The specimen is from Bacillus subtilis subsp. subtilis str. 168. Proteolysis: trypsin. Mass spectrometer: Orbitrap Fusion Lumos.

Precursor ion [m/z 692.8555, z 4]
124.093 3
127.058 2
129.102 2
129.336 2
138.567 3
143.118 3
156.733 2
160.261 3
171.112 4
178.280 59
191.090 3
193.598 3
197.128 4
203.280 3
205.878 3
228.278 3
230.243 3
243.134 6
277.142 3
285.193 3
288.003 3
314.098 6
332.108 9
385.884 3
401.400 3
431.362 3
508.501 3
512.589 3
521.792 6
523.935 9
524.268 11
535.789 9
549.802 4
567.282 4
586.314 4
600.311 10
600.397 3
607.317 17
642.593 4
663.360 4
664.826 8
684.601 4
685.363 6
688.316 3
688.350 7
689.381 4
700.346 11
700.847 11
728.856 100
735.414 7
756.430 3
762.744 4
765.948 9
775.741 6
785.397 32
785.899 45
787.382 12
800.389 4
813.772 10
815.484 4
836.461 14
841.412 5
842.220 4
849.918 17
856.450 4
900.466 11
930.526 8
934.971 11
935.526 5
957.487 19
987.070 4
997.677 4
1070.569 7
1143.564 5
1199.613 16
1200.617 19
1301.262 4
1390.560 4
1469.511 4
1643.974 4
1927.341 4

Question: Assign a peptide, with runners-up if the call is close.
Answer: DSEIDKVIGLEIGADDYVTKPFSTR [secure, 99%]

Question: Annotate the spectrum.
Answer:
ion	m/z
internal IG-CO	143.118
internal IG	171.112
internal EI	243.134
b(3)-H2O	314.098
b(3)	332.108
y(14)(3+)	523.935
y(14)(3+) iso1	524.268
b(10)(2+)	535.789
y(9)(2+)	549.802
b(11)(2+)	600.311
y(5)	607.317
y(11)(2+)	664.826
b(13)(2+)	685.363
b(6)	688.316
p-H2O(4+)	688.350
y(12)(2+)	700.346
y(12)(2+) iso1	700.847
y(13)(2+)	728.856
y(6)	735.414
y(14)(2+)	785.397
y(14)(2+) iso1	785.899
b(7)	787.382
y(7)	836.461
y(15)-NH3(2+)	841.412
y(15)(2+)	849.918
b(8)	900.466
y(17)(2+)	934.971
y(8)	935.526
b(9)	957.487
b(10)	1070.569
b(11)	1199.613
b(11) iso1	1200.617

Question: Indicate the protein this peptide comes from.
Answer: Transcriptional regulatory protein WalR (walR, P37478), residues 83 to 107.